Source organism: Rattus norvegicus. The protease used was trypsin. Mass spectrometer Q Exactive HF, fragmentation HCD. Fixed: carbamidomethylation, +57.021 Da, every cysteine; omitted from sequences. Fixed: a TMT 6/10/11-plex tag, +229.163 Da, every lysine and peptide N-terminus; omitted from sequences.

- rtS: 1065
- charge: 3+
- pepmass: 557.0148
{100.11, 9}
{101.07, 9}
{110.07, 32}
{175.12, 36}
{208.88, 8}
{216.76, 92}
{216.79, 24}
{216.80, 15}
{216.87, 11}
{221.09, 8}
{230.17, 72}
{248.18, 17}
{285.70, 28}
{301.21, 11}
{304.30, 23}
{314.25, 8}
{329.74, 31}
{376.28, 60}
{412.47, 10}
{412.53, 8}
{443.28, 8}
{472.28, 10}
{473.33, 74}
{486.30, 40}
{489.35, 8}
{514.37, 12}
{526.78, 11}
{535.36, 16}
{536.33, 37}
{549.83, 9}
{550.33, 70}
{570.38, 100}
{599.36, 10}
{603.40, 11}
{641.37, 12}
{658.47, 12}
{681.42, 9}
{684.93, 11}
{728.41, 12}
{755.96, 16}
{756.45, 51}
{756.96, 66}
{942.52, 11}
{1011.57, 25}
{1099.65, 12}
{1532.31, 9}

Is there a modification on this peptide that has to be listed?
No, none to report.

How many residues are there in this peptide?
Peptide length = 9 residues.

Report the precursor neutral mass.
With 1.00728 as the proton mass, (m/z − 1.00728) × 3 = 1668.023 Da.

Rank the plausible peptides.
AKPSEQPPK (confident)

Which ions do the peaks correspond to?
101.07 is Imm-Q, 230.17 is intact tag, 285.70 is y(3) 2+, 301.21 is b(1), 329.74 is b(2) 2+, 376.28 is y(1), 473.33 is y(2), 486.30 is b(5) 2+, 550.33 is b(6) 2+, 570.38 is y(3), 658.47 is b(2), 681.42 is y(4)-NH3, 1011.57 is y(7), 1099.65 is b(6)

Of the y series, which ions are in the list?
y1, y2, y3 and y7.

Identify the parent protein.
WASH complex subunit 2 (Washc2, Q80X08), residues 595 to 603; number of other genes with the same peptide: 2.

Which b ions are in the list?
b1, b2, b5 and b6.